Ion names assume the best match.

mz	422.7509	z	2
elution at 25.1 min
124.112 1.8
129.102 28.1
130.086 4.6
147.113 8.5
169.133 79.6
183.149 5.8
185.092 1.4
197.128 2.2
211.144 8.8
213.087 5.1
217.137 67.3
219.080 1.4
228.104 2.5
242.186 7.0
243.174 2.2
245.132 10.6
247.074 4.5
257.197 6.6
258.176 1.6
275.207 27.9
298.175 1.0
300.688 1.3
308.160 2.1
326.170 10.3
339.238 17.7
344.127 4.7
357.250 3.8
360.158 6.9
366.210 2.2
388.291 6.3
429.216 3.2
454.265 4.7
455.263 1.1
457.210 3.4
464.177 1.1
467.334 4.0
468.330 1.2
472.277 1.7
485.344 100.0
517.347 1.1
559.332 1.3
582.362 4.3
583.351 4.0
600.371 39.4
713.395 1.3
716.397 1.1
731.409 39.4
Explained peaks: 147.113 -> y1 | 275.207 -> y2 | 388.291 -> y3 | 485.344 -> y4 | 243.174 -> y4++ | 600.371 -> y5 | 300.688 -> y5++ | 731.409 -> y6 | 366.210 -> y6++ | 245.132 -> b2 | 360.158 -> b3 | 457.210 -> b4 | 129.102 -> y1-H2O | 130.086 -> y1-NH3 | 257.197 -> y2-H2O | 467.334 -> y4-H2O | 582.362 -> y5-H2O | 713.395 -> y6-H2O | 217.137 -> a2 | 429.216 -> a4 | 183.149 -> internal PL-CO | 185.092 -> internal DP-CO | 211.144 -> internal PL | 213.087 -> internal DP | 219.080 -> internal MD-CO | 242.186 -> internal LK | 247.074 -> internal MD | 326.170 -> internal DPL | 339.238 -> internal PLK | 344.127 -> internal MDP | 454.265 -> internal DPLK
Peptide call: LMDPLKK (prob. 0.99)
Modified residues: none
Chemical formula: C38H69N9O10S
Explained intensity: 80%
Backbone bonds with an ion: 6 of 6
Measured neutral mass: 843.487 Da

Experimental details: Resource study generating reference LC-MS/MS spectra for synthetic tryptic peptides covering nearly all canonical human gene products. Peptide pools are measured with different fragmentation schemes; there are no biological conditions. The sample: run type: standard. Precursors were fragmented using HCD. Origin: chemical peptide synthesis.